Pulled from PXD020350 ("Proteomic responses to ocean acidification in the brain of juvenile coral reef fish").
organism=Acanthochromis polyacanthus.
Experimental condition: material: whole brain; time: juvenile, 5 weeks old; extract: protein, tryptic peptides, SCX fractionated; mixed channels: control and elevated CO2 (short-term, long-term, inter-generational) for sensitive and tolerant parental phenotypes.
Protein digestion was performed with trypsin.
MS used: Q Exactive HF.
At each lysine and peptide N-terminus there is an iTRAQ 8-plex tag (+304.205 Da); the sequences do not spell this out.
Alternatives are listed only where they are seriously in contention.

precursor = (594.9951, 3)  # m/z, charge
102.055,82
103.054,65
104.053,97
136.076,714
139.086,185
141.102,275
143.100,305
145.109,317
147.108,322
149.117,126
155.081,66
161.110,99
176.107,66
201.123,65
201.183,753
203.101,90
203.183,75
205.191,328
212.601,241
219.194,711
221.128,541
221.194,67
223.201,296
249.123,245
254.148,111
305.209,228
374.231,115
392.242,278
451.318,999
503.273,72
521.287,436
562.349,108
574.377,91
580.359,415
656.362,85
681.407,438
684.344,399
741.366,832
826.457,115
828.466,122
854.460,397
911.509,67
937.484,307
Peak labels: 451.318 y1, 580.359 y2, 681.407 y3, 828.466 y4, 392.242 b1, 521.287 b2, 684.344 b3, 741.366 b4, 854.460 b5, 562.349 y2-18, 911.509 y5-18, 503.273 b2-18, 937.484 b6-18, 656.362 a3, 826.457 a5, 221.128 TF-28 internal, 249.123 TF internal, 102.055 E immonium, 136.076 Y immonium
Assignment: SEYGLTFTEK
P(correct): 0.99
Other possibilities: none in contention
Modifications: only the fixed ones; Chemical formula: C67[13C]14H127N17[15N]2O25; Monoisotopic mass: 1781.9661 Da; Bonds covered: 9 of 9; Order taken from the database: none